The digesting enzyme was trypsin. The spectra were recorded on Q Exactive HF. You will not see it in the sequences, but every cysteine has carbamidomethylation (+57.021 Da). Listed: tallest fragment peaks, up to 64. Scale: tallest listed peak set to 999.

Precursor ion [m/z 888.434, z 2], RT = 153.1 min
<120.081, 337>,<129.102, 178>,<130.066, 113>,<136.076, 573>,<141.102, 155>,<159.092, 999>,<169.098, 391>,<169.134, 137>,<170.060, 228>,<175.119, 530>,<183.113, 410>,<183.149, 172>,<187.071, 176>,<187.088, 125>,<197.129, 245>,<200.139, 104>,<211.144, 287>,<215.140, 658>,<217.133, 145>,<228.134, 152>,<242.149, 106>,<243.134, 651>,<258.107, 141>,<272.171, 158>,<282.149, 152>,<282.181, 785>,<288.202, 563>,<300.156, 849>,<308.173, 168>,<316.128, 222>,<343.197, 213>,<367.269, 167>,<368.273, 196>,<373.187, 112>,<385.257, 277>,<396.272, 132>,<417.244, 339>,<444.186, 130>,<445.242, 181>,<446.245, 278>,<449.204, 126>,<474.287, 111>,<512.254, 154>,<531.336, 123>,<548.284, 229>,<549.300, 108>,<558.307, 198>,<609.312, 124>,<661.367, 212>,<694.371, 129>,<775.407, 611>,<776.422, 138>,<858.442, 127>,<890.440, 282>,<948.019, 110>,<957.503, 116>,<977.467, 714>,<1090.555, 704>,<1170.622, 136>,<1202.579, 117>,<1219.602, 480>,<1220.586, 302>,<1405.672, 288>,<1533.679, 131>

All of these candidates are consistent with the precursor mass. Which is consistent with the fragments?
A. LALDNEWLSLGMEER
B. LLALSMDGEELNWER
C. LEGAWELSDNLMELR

Candidate C, LEGAWELSDNLMELR.

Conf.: 99%
Identified fragments:
159.092 imm W
300.156 b3
977.467 y8
1090.555 y9
215.140 a2
243.134 b2
775.407 y6
288.202 y2
175.119 y1
1219.602 y10
417.244 y3
1405.672 y11
890.440 y7
548.284 y4
316.128 internal WE
661.367 y5
187.071 internal EG
228.134 internal NL
282.149 b3-H2O
258.107 internal EGA
444.186 internal EGAW
1202.579 y10-NH3
200.139 internal NL-CO